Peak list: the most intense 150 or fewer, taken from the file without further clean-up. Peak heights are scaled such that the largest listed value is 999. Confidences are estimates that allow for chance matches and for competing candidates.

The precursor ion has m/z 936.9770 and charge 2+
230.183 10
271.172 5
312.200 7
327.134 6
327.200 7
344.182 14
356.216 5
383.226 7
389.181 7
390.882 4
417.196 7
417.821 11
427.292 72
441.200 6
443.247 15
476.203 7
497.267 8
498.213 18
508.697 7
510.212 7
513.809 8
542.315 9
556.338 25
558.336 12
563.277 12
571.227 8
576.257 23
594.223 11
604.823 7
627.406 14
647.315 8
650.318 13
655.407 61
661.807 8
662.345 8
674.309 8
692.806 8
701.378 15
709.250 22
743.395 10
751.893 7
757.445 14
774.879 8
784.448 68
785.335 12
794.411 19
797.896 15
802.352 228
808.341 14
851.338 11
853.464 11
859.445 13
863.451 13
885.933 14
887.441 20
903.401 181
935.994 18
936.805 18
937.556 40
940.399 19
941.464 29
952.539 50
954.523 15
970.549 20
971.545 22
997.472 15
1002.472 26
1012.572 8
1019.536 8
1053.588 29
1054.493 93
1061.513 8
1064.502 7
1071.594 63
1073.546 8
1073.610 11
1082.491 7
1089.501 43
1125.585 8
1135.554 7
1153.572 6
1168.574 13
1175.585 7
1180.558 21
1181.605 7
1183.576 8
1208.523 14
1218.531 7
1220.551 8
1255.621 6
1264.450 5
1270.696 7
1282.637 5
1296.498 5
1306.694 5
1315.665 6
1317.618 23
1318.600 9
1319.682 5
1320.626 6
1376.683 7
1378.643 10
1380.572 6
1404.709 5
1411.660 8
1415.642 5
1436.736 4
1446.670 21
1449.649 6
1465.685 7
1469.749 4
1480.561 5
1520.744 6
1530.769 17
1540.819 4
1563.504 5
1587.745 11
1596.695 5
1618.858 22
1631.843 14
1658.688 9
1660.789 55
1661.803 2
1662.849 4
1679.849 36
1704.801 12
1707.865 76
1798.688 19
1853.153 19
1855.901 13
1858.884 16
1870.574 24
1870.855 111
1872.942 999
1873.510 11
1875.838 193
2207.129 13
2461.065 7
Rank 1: VLK(+86.04)EVESVTPEHC(+57.02)IF
Certainty: fairly confident
Lower-ranked matches: none found
Molecular formula: C84H133N19O27S; Theoretical neutral mass: 1871.9339 Da; Matched intensity: 58%; Bond coverage: 12 of 14; Taxon: Mus musculus; Observed mass: 1871.939 Da; Peptide ends: one end was not made by the enzyme
Fragment matches:
int(ESVT)	417.196
b_3	427.292
b_4	556.338
y_4	576.257
a_5	627.406
b_5	655.407
b_6	784.448
b_13++	797.896
y_6	802.352
b_7-H2O	853.464
y_14++	887.441
y_7	903.401
b_8-H2O	952.539
b_8	970.549
b_8 13C	971.545
y_8	1002.472
b_9-H2O	1053.588
b_9	1071.594
y_9	1089.501
y_10	1218.531
y_11	1317.618
y_12	1446.670
y_13	1660.789
y_13 13C	1661.803
b_14	1707.865
precursor	1872.942

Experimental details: The sample was obtained from Mus musculus. Experimental condition: material: kidney. Digestion of the proteins employed trypsin. The instrument used was timsTOF Pro. Where isotope peaks gave a fragment's charge, it was converted to its singly charged m/z.